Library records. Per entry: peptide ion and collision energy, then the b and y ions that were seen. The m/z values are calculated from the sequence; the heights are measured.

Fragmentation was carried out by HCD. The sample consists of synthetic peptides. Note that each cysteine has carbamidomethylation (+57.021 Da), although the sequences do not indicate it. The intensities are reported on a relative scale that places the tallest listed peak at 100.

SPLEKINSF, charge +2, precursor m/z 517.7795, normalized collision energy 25
166.086 25 y1+
185.092 31 b2+
253.118 22 y2+
298.176 12 b3+
367.161 5 y3+
391.724 3 b7++
425.737 12 y7++
427.219 12 b4+
435.240 8 b8++
474.263 100 y8++
480.245 2 y4+
555.314 4 b5+
608.340 16 y5+
668.398 9 b6+
737.383 34 y6+
782.441 13 b7+
850.467 39 y7+
869.473 11 b8+
947.520 2 y8+

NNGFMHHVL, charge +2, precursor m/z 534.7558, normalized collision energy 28
132.102 18 y1+
229.093 79 b2+
231.170 24 y2+
286.115 32 b3+
368.229 41 y3+
392.202 6 y6++
419.674 43 b7++
420.713 28 y7++
433.183 11 b4+
469.208 50 b8++
477.734 51 y8++
505.288 31 y4+
636.329 46 y5+
701.282 8 b6+
783.397 31 y6+
838.341 47 b7+
840.419 100 y7+
954.461 10 y8+

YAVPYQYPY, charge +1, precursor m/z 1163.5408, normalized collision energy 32
182.081 2 y1+
235.108 29 b2+
279.134 100 y2+
334.176 8 b3+
431.229 6 b4+
442.197 32 y3+
570.256 2 y4+
594.292 3 b5+
722.351 7 b6+
830.372 7 y6+
885.414 4 b7+
929.440 1 y7+

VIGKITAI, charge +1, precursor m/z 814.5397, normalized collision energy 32
213.160 23 b2+
270.181 9 b3+
398.276 38 b4+
511.360 100 b5+
545.366 9 y5+
602.387 15 y6+
612.408 27 b6+
683.445 27 b7+

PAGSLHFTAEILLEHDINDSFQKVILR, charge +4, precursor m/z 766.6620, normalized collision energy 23
169.097 7 b2+
175.119 20 y1+
226.119 4 b3+
288.203 5 y2+
314.729 7 y5++
378.758 7 y6++
401.287 11 y3+
406.208 7 b8++
441.727 6 b9++
452.292 5 y7++
495.808 100 y8++
500.355 22 y4+
506.248 40 b10++
528.955 16 y13+++
562.790 41 b11++
563.294 34 b6+
571.969 5 y14+++
609.664 18 y15+++
610.343 27 y10++
619.332 45 b12++
628.450 16 y5+
647.358 23 y16+++
666.885 14 y11++
675.874 17 b13++
685.053 8 y17+++
710.362 27 b7+
724.399 36 y12++
740.396 8 b14++
756.509 10 y6+
792.928 60 y13++
808.925 9 b15++
811.410 8 b8+
812.733 16 b22+++
857.450 54 y14++
866.439 16 b16++
882.447 9 b9+
913.992 47 y15++
922.981 7 b17++
970.534 34 y16++
1011.489 27 b10+
1027.076 10 y17++
1037.516 27 b19++
1081.032 8 b20++
1091.597 12 y18++
1127.115 10 y19++
1177.639 13 y20++

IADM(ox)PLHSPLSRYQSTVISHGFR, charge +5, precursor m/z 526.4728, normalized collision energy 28
175.119 2 y1+
185.128 21 b2+
258.638 12 y4++
300.155 4 b3+
302.154 9 y5++
322.187 2 y2+
358.696 7 y6++
379.209 14 y3+
397.697 2 b7++
408.230 2 y7++
441.213 2 b8++
447.191 2 b4+
513.267 2 y13+++
516.268 14 y4+
544.244 2 b5+
550.962 1 y14+++
583.313 41 y15+++
603.300 28 y5+
605.302 2 b16+++
612.323 100 y16+++
647.831 2 y11++
658.010 22 y17+++
667.848 1 b12++
695.704 3 y18+++
716.384 12 y6+
728.055 36 y19+++
769.397 1 y13++
777.067 2 y20+++
815.409 4 y21+++
874.466 7 y15++
907.449 1 b16++
917.982 3 y16++
956.983 2 b17++

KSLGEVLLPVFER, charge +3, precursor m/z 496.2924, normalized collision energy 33
175.119 9 y1+
216.134 1 b2+
226.119 1 y3++
258.145 1 b5++
275.653 1 y4++
304.162 2 y2+
307.679 1 b6++
324.179 51 y5++
329.218 1 b3+
364.221 1 b7++
380.721 2 y6++
386.240 1 b4+
420.763 1 b8++
451.230 26 y3+
469.289 1 b9++
515.282 8 b5+
550.298 16 y4+
614.351 31 b6+
647.351 100 y5+
727.435 41 b7+
760.435 6 y6+
840.519 7 b8+
873.519 1 y7+

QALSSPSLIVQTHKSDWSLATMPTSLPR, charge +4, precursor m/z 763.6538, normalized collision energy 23
175.119 3 y1+
200.103 8 b2+
272.172 6 y2+
313.187 6 b3+
335.698 26 y6++
401.218 5 y7++
472.288 4 y4+
487.251 1 b5+
487.260 1 y9++
573.336 4 y5+
670.388 100 y6+
751.062 4 b21+++
784.420 2 b8+
794.426 1 y21+++
794.742 1 b22+++
801.429 12 y7+
846.949 1 b16++
855.788 3 y23+++
884.799 3 y24+++
897.504 1 b9+
902.476 20 y8+
913.809 4 y25+++
927.481 2 b26+++
939.989 3 b17++
959.832 1 b27+++
964.488 2 y17++
973.514 10 y9+
983.505 1 b18++
1040.047 1 b19++
1075.566 2 b20++
1078.052 3 y19++
1086.598 1 y10+
1126.089 1 b21++
1173.630 2 y11+
1191.610 1 b22++
1234.652 1 y22++